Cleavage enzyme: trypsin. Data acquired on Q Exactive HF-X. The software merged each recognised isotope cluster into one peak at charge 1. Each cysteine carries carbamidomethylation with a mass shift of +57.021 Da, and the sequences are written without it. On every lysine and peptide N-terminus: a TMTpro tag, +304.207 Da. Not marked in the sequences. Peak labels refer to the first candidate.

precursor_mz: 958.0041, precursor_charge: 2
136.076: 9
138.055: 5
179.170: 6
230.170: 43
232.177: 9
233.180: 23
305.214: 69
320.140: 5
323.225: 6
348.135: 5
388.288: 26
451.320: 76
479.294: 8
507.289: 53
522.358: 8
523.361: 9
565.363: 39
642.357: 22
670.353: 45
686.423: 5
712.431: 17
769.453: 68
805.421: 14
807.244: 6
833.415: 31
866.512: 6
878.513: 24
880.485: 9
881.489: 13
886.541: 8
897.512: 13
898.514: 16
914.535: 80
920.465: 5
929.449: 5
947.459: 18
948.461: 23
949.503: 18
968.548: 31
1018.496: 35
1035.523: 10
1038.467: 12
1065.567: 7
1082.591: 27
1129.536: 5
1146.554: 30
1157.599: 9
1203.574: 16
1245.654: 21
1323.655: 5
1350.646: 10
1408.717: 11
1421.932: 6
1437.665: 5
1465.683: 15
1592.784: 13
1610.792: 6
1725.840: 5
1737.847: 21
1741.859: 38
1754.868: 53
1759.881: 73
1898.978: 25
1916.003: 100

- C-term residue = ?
  Lysine [K].

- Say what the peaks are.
  y1 at 451.32 | y2 at 565.36 | y3 at 712.43 | y4 at 769.45 | y5 at 897.51 | y6 at 968.55 | y7 at 1082.59 | y8 at 1245.65 | y9 at 1408.72 | b1 at 507.29 | b2 at 670.35 | b3 at 833.42 | b4 at 947.46 | b5 at 1018.50 | b6 at 1146.55 | b7 at 1203.57 | b8 at 1350.65 | y5-NH3 at 880.49 | y7-NH3 at 1065.57 | b4-H2O at 929.45 | b6-NH3 at 1129.54 | a1 at 479.29 | a2 at 642.36 | a3 at 805.42 | immonium Y at 136.08 | cleaved tag at 305.21

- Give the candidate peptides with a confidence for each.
  W[+15.9949]YYNAQGFNK (0.90)

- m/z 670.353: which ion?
  The identity of the m/z 670.353 peak is b2: the first 2 residues (WY), charge 1+.